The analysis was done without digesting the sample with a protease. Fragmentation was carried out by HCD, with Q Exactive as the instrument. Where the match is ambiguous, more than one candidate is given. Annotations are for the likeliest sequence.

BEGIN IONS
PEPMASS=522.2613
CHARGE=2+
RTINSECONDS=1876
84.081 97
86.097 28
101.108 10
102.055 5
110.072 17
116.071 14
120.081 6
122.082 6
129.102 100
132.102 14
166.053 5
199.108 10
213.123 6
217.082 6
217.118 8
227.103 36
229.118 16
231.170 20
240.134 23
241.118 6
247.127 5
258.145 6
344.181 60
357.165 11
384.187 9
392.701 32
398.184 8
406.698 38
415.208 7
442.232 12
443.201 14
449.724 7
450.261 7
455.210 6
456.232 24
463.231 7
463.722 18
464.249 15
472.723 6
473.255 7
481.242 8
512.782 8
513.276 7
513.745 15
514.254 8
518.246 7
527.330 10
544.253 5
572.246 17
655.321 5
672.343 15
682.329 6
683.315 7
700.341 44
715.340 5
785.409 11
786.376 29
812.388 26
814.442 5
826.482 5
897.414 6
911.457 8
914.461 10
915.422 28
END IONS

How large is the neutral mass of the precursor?
1042.508 Da = 2 × (m/z − 1.00728).

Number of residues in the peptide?
Length: 9 residues.

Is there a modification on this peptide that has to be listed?
Negative.

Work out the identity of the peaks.
immonium K-NH3 = 84.081, y3 = 344.181, b6 = 700.341, y7 = 786.376, y8 = 915.422, b2-H2O = 240.134, b8++ = 463.722, immonium H = 110.072, y2-H2O = 229.118, precursor-NH3++ = 513.745, a6 = 672.343, internal AAYH = 443.201, a1 = 101.108, internal YHP = 398.184, y4 = 481.242, b6-NH3 = 683.315, y4-H2O = 463.231, y8-H2O = 897.414, b2 = 258.145, b6-H2O = 682.329, b2-NH3 = 241.118, b8-NH3++ = 455.210, immonium E = 102.055, y6 = 715.340, y2 = 247.127

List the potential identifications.
- KEAAYHPEV (confidence 99%)

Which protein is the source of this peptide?
Talin-1 (TLN1, Q9Y490), residues 2220 to 2228.

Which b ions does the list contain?
b2, b6 and b8.

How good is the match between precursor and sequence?
The m/z calculates to 522.2615, so the error is -0.3 ppm.